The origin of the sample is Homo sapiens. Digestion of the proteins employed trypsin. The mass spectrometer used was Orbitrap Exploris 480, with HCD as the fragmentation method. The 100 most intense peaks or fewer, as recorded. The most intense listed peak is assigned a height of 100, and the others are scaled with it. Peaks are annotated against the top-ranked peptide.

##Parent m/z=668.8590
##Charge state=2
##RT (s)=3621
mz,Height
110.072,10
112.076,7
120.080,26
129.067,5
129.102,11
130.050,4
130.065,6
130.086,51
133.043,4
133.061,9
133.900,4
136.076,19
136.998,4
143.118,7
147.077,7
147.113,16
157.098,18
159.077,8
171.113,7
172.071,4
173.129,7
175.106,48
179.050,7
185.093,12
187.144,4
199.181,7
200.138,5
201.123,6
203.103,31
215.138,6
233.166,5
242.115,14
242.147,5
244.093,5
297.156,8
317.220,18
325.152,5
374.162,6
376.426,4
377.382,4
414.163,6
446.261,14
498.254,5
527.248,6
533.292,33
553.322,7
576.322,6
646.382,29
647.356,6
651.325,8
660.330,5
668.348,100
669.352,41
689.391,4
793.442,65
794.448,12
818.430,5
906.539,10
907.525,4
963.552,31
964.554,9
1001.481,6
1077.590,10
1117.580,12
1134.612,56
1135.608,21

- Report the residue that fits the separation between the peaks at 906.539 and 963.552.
  With a residue mass of 57.021, glycine (G) matches the gap of 57.013.

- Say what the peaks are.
  147.113: y1 +K | 317.220: y3 +GL | 446.261: y4 +E | 533.292: y5 +S | 646.382: y6 +L | 793.442: y7 +F | 906.539: y8 +L | 963.552: y9 +G | 1077.590: y10 +N | 1134.612: y11 +G | 203.103: b2 +TT | 374.162: b4 +GN | 129.102: y1-18 | 130.086: y1-17 | 1117.580: y11-17 | 185.093: b2-18 | 242.115: b3-18 | 414.163: b5-17 | 527.248: b6-17 | 175.106: a2 | 143.118: internal GL-28 | 159.077: internal TG | 171.113: internal GL | 172.071: internal GN | 173.129: internal LS-28 | 201.123: internal LS | 120.080: imm F | 794.448: y7 iso1 | 964.554: y9 iso1 | 1135.608: y11 iso1

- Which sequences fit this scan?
    TTGNGLFLSEGLK | 99%

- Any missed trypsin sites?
  Missed cleavages: none.

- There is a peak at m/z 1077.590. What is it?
  m/z 1077.590 represents y10, namely the last 10 residues (NGLFLSEGLK), charge 1+.

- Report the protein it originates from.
  Alpha-1-antitrypsin (SERPINA1, P01009), residues 137 to 149.

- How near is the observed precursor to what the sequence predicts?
  The mass error is 0.0 ppm, as the calculated m/z is 668.8590.